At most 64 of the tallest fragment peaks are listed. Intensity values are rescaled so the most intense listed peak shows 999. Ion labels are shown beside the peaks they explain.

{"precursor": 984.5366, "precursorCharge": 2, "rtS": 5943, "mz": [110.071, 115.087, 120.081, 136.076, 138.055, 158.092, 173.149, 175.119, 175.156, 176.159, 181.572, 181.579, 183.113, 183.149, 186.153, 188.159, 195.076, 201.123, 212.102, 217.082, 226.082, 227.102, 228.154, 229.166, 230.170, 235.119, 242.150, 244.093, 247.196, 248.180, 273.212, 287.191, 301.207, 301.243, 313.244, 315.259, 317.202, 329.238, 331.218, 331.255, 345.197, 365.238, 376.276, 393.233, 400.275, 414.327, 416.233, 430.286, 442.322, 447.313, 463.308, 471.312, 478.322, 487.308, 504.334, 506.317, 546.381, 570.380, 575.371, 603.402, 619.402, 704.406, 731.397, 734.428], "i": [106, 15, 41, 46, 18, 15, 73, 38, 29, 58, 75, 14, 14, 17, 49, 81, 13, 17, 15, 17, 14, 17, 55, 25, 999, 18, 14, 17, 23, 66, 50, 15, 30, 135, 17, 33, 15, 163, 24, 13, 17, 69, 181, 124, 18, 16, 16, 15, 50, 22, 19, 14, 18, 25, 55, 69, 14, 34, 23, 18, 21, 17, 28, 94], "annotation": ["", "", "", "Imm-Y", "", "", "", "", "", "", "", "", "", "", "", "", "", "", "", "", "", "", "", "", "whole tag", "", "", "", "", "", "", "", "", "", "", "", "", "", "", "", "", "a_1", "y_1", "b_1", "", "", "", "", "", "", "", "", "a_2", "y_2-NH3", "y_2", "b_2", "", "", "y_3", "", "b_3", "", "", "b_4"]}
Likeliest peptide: [TMT6plex]-YLIDISSENEAQK[TMT6plex]
Match confidence: very high, 99%
Elemental formula: C81[13C]8H144N18[15N]2O29
Calculated mass: 1967.0617 Da
Precursor error: -1.6 ppm
Protein match: Nesprin-1 (Syne1, Q6ZWR6)
Organism: Mus musculus
Precursor neutral mass: 1967.059 Da
Order taken from the database: I5-E10

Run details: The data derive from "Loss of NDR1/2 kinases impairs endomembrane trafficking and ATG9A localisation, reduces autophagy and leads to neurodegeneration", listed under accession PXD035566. Sample source (organism): Mus musculus. Hippocampus lysis, trypsin digestion, TMT 10-plex labelling, pooling, C18 cleanup, sequential TiO2/Fe-NTA phosphoenrichment (flow-through for total proteome), high-pH reversed-phase fractionation; DDA on Orbitrap Eclipse with HCD MS2 or SPS MS3. The sample: strain: C57BL/6J background; material: hippocampus; time: postnatal day 20; extract: total proteome (phospho-enrichment flow-through), high-pH reversed-phase fraction; tmt mix: 5 control and 5 Ndr1/2 double knockout hippocampi; fraction: high-pH fraction 4. Protease: trypsin. Acquired on Orbitrap Eclipse with HCD.